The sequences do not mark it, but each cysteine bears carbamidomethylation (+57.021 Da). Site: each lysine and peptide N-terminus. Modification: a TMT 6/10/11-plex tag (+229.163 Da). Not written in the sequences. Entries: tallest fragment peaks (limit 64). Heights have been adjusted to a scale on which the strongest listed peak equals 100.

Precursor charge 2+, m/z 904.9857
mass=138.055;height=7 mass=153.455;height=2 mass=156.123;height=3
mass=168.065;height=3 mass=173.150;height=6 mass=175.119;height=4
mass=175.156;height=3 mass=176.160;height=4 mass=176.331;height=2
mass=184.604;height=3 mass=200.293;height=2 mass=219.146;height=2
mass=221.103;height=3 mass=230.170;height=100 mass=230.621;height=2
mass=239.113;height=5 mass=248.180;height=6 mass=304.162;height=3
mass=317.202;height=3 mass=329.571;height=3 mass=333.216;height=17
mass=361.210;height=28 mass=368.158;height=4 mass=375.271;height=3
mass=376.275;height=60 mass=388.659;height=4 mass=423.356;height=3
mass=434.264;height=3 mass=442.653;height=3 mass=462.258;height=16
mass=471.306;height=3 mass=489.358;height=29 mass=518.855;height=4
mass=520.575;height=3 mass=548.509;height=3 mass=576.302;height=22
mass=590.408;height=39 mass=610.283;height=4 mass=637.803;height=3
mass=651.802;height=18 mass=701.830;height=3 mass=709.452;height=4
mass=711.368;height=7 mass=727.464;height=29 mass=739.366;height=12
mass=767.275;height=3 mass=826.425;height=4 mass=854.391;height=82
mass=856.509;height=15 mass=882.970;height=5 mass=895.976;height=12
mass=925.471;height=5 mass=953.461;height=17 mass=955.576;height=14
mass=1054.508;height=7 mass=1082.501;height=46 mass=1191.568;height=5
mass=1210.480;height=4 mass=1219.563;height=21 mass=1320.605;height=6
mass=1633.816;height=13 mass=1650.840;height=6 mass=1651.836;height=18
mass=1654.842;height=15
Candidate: MTNYDVEHTIK
Probability correct: 99%
Chemical formula: C74[13C]8H131N17[15N]2O24S; Error: +1.3 ppm; Explained intensity: 79%; Backbone bonds with an ion: 10 of 10; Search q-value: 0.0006; From protein: Annexin A6 (ANXA6, P08133); Location: 569-579
Matched peaks:
376.275  y1 +K
489.358  y2 +I
590.408  y3 +T
727.464  y4 +H
856.509  y5 +E
955.576  y6 +V
361.210  b1 +M
462.258  b2 +T
576.302  b3 +N
739.366  b4 +Y
854.391  b5 +D
953.461  b6 +V
1082.501  b7 +E
1219.563  b8 +H
610.283  b8^2+
1320.605  b9 +T
709.452  y4-18
651.802  b9-18^2+
333.216  a1
434.264  a2
711.368  a4
1054.508  a7
1191.568  a8
895.976  parent-18^2+
221.103  int(HT-18)
239.113  int(HT)
368.158  int(EHT)
230.170  tag ion

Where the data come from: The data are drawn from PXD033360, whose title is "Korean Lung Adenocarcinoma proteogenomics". The origin of the sample is Homo sapiens. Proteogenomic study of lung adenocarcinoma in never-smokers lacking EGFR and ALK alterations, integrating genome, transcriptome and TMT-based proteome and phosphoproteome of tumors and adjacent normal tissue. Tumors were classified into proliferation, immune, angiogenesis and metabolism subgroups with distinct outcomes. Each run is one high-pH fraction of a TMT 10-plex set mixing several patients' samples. The sample was digested using trypsin. Spectra were recorded on Q Exactive using HCD fragmentation.